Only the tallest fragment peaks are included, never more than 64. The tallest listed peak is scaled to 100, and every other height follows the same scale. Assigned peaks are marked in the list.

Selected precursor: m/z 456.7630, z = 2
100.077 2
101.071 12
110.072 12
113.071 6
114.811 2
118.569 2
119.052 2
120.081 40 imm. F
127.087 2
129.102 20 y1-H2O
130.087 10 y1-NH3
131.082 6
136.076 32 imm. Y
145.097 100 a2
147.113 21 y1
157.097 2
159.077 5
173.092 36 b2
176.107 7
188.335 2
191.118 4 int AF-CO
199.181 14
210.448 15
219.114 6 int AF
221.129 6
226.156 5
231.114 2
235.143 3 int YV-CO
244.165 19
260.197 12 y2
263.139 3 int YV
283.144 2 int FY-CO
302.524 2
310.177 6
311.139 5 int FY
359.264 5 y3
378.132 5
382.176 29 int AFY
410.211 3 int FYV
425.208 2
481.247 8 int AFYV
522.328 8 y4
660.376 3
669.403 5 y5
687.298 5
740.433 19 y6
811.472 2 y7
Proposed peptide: TAAFYVIK
Estimated probability: 99%
Formula: C45H69N9O11
Theoretical neutral mass: 911.5117 Da
Error: -0.2 ppm
Intensity explained: 72%
Bond coverage: 7 of 7
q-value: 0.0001
Organism: Bacillus subtilis
Neutral mass: 911.511 Da
Order taken from the database: none

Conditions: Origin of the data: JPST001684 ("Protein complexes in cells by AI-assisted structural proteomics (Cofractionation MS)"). The sample was prepared from Bacillus subtilis subsp. subtilis str. 168. Conditions of this sample: strain: 168. The proteins were cleaved with trypsin. The peptides were measured on Q Exactive.